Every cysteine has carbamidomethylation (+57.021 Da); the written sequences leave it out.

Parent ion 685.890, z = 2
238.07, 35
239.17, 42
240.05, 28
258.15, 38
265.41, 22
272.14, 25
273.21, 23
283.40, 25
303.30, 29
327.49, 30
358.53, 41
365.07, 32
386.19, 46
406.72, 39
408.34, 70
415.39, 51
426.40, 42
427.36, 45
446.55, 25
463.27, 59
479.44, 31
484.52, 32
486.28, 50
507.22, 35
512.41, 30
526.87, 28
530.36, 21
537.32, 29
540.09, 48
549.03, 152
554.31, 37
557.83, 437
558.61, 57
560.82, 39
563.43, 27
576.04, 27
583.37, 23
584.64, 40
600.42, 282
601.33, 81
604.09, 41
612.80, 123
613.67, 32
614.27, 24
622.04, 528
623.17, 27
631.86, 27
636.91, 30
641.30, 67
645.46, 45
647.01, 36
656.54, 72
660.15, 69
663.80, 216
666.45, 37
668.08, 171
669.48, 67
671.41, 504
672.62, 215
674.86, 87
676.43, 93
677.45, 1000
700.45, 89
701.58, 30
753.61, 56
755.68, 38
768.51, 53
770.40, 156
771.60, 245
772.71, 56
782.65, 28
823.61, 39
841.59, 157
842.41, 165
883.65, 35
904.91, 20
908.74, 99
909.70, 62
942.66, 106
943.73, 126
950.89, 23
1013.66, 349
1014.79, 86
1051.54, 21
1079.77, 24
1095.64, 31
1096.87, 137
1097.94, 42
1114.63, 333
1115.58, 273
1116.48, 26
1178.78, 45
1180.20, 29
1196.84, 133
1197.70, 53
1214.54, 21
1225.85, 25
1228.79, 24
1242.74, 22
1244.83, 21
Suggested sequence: KKTATAVAHCKR
Reliability: very strong
Matched intensity: 49%
Bonds covered: 11 of 11
Residues whose order the peaks leave open: none
Explained peaks:
| m/z | ion |
|---|---|
| 303.30 | y2 |
| 463.27 | y3 |
| 600.42 | y4 |
| 671.41 | y5 |
| 770.40 | y6 |
| 841.59 | y7 |
| 942.66 | y8 |
| 1013.66 | y9 |
| 1114.63 | y10 |
| 557.83 | y10^2+ |
| 1242.74 | y11 |
| 622.04 | y11^2+ |
| 530.36 | b5 |
| 700.45 | b7 |
| 771.60 | b8 |
| 908.74 | b9 |
| 1196.84 | b11 |
| 549.03 | y10-18^2+ |
| 512.41 | b5-18 |
| 753.61 | b8-18 |
| 1178.78 | b11-18 |
| 601.33 | y4 isotope |
| 701.58 | b7 isotope |
| 772.71 | b8 isotope |
| 909.70 | b9 isotope |
| 1014.79 | y9 isotope |
| 1115.58 | y10 isotope |
| 1197.70 | b11 isotope |

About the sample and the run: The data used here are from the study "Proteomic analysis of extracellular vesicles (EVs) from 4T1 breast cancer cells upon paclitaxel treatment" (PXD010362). The sample material stems from Mus musculus. The sample: strain: 4T1; material: extracellular vesicles; treatment: vehicle (cremophor); time: 72 h; medium: EV-depleted medium with 5% FBS. Source instrument: LTQ Orbitrap Elite. Low-resolution MS/MS; allow 0.5 m/z on fragment masses.